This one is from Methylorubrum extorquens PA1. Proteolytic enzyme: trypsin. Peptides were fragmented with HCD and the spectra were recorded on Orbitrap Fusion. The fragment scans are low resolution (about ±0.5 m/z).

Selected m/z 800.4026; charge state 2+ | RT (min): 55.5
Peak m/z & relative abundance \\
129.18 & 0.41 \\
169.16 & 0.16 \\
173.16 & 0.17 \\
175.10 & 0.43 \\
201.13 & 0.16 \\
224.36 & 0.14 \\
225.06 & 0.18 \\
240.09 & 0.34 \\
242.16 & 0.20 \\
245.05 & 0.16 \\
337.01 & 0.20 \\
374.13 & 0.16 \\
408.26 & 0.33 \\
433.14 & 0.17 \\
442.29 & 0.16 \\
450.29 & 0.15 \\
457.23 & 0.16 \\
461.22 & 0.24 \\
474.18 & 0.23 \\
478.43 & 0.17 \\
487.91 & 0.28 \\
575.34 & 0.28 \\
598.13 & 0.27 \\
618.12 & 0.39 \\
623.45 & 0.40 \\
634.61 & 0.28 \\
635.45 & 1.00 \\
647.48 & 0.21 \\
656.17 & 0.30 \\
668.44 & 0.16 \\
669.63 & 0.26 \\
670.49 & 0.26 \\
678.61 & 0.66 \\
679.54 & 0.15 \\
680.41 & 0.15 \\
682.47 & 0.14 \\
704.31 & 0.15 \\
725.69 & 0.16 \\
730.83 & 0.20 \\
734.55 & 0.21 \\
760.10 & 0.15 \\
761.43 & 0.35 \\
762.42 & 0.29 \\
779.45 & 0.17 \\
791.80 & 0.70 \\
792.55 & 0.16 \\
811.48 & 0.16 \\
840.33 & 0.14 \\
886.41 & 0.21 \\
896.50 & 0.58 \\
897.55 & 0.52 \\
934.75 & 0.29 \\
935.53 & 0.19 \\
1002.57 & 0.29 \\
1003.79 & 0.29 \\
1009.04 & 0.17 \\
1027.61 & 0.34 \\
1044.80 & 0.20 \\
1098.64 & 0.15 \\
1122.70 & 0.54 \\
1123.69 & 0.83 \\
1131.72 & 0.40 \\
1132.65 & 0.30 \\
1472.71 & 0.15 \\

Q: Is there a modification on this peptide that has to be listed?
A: No modifications to list.

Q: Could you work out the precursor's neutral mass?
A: Take the m/z, subtract 1.00728, multiply what remains by 2, and you get 1598.791 Da.

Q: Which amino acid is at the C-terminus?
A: Arginine (R)

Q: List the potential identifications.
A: MLSHEQIWTAIDR 99%

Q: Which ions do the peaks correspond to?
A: 175.10 (y1), 245.05 (b2), 457.23 (y4-NH3), 474.18 (y4), 575.34 (y5), 678.61 (y11^2), 761.43 (y6), 791.80 (parent-H2O^2), 811.48 (a7), 1002.57 (y8), 1131.72 (y9), 1132.65 (y9 iso1)

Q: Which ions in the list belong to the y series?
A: y1, y4, y5, y6, y8, y9 and y11.

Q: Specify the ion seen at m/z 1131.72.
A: The peak at m/z 1131.72 is y9: the last 9 residues (EQIWTAIDR), charge 1+.